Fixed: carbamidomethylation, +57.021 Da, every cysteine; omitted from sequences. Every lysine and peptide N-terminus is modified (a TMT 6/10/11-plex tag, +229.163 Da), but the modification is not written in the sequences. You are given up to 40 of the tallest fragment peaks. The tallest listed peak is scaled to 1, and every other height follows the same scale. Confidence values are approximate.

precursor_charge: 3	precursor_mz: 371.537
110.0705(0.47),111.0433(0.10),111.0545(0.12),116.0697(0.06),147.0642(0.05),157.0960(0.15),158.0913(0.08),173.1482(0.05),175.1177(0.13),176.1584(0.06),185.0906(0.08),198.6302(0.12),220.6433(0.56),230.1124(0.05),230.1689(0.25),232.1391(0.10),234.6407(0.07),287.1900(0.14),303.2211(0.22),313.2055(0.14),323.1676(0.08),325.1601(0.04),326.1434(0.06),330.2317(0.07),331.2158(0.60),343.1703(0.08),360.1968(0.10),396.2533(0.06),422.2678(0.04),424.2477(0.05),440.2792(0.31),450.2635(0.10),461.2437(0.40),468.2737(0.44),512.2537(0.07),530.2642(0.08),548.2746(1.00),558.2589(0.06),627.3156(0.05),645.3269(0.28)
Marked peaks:
* 175.1177 = y1
* 232.1391 = y2
* 360.1968 = y3
* 461.2437 = y4
* 548.2746 = y5
* 645.3269 = y6
* 323.1676 = y6^2
* 331.2158 = b1
* 468.2737 = b2
* 234.6407 = b2^2
* 158.0913 = y1-NH3
* 343.1703 = y3-NH3
* 530.2642 = y5-H2O
* 627.3156 = y6-H2O
* 450.2635 = b2-H2O
* 303.2211 = a1
* 440.2792 = a2
* 157.0960 = int(PS-CO)
* 185.0906 = int(PS)
* 230.1124 = int(TQ)
* 110.0705 = Imm-H
* 230.1689 = intact tag
Proposed sequence: THPSTQGR
Certainty: very strong, 99%
Calculated mass: 1111.5937 Da; Explained intensity: 73%; Bonds covered: 7 of 7; Order not fixed by the main ion series: none

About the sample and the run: The digest was prepared with trypsin. The technique used to fragment the peptides was HCD.